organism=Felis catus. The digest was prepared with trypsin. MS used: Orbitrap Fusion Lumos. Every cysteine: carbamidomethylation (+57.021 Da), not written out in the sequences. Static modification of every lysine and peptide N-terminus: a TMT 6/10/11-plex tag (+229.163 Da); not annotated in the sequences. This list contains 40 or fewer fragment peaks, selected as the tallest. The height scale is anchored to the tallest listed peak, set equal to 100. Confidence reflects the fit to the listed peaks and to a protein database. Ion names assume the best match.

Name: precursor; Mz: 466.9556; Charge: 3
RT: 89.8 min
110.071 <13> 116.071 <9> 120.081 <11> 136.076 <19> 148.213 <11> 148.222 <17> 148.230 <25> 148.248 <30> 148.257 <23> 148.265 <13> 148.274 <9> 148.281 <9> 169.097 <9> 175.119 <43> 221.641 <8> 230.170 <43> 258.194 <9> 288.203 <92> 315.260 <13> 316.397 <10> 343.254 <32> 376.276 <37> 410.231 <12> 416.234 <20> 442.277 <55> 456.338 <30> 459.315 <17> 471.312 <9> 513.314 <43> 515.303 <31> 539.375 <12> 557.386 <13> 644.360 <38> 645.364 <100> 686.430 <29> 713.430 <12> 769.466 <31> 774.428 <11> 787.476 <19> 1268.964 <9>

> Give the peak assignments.
- 175.119: y1 +R
- 442.277: y4 +PAV
- 221.641: y4²⁺
- 513.314: y5 +A
- 713.430: y7 +TV
- 343.254: b1 +L
- 456.338: b2 +L
- 557.386: b3 +T
- 686.430: b4 +E
- 787.476: b5 +T
- 539.375: b3-H2O
- 769.466: b5-H2O
- 315.260: a1
- 230.170: cleaved tag

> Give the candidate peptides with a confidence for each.
LLTETVAPAVR
Posterior probability: 99%

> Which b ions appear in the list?
b1, b2, b3, b4 and b5.